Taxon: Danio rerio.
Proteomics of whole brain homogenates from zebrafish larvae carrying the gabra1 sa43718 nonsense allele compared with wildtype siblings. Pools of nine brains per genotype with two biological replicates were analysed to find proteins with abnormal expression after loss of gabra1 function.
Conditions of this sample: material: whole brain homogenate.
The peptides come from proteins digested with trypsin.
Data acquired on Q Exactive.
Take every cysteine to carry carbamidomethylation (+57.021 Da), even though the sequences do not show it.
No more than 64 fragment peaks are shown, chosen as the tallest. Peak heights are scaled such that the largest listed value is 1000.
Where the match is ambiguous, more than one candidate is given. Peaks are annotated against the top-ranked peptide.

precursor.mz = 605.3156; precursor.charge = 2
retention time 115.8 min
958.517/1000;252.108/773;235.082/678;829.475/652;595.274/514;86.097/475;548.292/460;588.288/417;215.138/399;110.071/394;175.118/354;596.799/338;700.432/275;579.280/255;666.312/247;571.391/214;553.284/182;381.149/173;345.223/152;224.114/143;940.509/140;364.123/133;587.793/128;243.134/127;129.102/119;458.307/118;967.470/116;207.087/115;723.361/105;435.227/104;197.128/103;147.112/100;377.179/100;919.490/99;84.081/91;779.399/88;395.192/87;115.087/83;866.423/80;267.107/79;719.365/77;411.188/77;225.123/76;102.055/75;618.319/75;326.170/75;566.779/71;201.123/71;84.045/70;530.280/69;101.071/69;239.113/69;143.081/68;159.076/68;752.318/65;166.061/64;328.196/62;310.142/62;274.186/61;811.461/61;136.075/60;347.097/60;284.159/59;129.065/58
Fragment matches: 958.517 = y8 | 252.108 = b2 | 235.082 = b2-NH3 | 829.475 = y7 | 86.097 = immonium L/I | 548.292 = y9^2 | 215.138 = int. EL-CO | 110.071 = immonium H | 175.118 = y1 | 596.799 = prec-NH3^2 | 700.432 = y6 | 571.391 = y5 | 381.149 = b3 | 345.223 = y3 | 224.114 = a2 | 940.509 = y8-H2O | 364.123 = b3-NH3 | 243.134 = int. EL | 458.307 = y4 | 267.107 = int. HE | 225.123 = int. EL-H2O | 102.055 = immonium E | 84.045 = immonium E-H2O | 239.113 = int. HE-CO | 752.318 = b6 | 328.196 = y3-NH3 | 274.186 = y2 | 811.461 = y7-H2O
Interpretation: NHEEELLAVR [high]
Modified residues: none | Share of listed intensity explained: 64% | Cleavages seen: 9 of 9 | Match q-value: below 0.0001 | Neutral mass: 1208.617 Da | Order not fixed by the main ion series: none